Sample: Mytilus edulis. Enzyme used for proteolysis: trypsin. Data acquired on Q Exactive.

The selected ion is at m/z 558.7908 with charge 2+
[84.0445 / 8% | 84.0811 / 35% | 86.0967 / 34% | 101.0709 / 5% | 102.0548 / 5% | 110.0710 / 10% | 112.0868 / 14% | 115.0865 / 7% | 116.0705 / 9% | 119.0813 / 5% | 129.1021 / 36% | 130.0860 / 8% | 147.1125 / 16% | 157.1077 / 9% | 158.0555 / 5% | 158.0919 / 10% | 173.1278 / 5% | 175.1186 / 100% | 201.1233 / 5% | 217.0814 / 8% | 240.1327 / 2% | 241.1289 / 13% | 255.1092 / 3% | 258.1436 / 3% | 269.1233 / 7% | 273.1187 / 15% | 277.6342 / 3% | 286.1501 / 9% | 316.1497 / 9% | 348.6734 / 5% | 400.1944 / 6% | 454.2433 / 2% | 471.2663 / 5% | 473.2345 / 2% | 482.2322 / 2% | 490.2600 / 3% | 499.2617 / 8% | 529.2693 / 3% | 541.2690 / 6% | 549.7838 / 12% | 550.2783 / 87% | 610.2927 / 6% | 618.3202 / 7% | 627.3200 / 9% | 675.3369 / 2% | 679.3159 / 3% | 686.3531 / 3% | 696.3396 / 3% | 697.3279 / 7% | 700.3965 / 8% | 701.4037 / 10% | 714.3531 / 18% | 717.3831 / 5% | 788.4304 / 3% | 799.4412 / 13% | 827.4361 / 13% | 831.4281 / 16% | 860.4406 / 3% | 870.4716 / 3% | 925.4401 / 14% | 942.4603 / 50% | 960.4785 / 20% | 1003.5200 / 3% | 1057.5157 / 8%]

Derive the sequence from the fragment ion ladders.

Precursor at m/z 558.7908 and 2+, hence neutral mass 1115.567 Da.

y ions: C-terminus first, starting mass water plus a proton (19.018):
y1 175.1186: +156.1008 = R
y ion 490.2600: +315.1414 = a gap that may be E + W (this step gives no order)
y ion 618.3202: +128.0602 = Q
y ion 717.3831: +99.0629 = V
y ion 831.4281: +114.0450 = N
y ion 960.4785: +129.0504 = E
Difference between MH+ and the last y ion: 156.10 = R

b series, read from the N-terminus, beginning at a proton (1.007):
b2 286.1501: +285.1428 = a gap that may be E + R, or V + W (this step gives no order)
b3 400.1944: +114.0443 = N
b4 499.2617: +99.0673 = V
b5 627.3200: +128.0583 = Q
b6 714.3531: +87.0331 = S
b7 827.4361: +113.0830 = L/I
b8 942.4603: +115.0242 = D
Remaining mass between the last b ion and MH+ - H2O: 156.10 = R

Spectrum assigned to RENVQSIDR (calc. 1115.568 Da). The ladders do not distinguish L from I.

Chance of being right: 0.99
Explained peaks: 84.04 (imm(E-H2O)), 86.10 (imm(L/I)), 101.07 (imm(Q)), 102.05 (imm(E)), 112.09 (imm(R-NH3)), 157.11 (y1-H2O), 158.09 (y1-NH3), 173.13 (int(SI-CO)), 175.12 (y1), 201.12 (int(SI)), 241.13 (b4-H2O++), 269.12 (b2-NH3), 273.12 (y2-NH3), 286.15 (b2), 316.15 (int(SID)), 348.67 (b6-H2O++), 400.19 (b3), 471.27 (a4), 473.23 (y4-NH3), 482.23 (b4-NH3), 490.26 (y4), 499.26 (b4), 549.78 (parent-H2O++), 550.28 (parent-NH3++), 610.29 (b5-NH3), 618.32 (y5), 627.32 (b5), 686.35 (a6), 696.34 (b6-H2O), 697.33 (b6-NH3), 714.35 (b6), 717.38 (y6), 799.44 (a7), 827.44 (b7), 831.43 (y7), 925.44 (b8-NH3), 942.46 (b8), 960.48 (y8)